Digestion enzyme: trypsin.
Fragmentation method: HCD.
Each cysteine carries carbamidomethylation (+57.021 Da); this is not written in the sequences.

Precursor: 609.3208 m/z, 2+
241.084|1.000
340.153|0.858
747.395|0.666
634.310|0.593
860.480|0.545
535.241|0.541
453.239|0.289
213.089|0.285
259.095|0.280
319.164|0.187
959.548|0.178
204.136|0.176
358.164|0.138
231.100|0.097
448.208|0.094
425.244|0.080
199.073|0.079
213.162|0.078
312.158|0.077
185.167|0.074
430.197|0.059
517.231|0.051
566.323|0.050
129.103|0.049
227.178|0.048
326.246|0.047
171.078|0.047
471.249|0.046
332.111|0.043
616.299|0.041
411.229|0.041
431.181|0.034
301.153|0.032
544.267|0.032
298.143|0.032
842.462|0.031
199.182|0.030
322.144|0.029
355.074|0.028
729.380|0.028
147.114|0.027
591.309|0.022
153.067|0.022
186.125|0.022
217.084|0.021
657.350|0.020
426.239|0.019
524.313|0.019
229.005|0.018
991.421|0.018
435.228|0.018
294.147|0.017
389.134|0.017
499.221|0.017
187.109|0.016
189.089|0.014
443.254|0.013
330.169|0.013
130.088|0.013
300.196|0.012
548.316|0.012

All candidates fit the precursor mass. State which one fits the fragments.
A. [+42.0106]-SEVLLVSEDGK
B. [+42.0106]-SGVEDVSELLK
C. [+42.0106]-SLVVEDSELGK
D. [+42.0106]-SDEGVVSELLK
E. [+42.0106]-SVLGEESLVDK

A

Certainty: secure
Fragment ions:
y1	147.11
y2	204.14
y3	319.16
y4	448.21
y5	535.24
y6	634.31
y7	747.40
y8	860.48
y9	959.55
b2	259.10
b3	358.16
b4	471.25
y1-H2O	129.10
y1-NH3	130.09
y2-H2O	186.13
y2-NH3	187.11
y3-H2O	301.15
y4-H2O	430.20
y4-NH3	431.18
y5-H2O	517.23
y6-H2O	616.30
y7-H2O	729.38
y8-H2O	842.46
b2-H2O	241.08
b3-H2O	340.15
b4-H2O	453.24
b5-H2O	566.32
a2	231.10
a3	330.17
a4	443.25
int VL-CO	185.17
int SE-CO	189.09
int SE-H2O	199.07
int LL-CO	199.18
int VL	213.16
int SE	217.08
int LL	227.18
int LVS	300.20
int VLL	326.25
int SED	332.11
int SEDG	389.13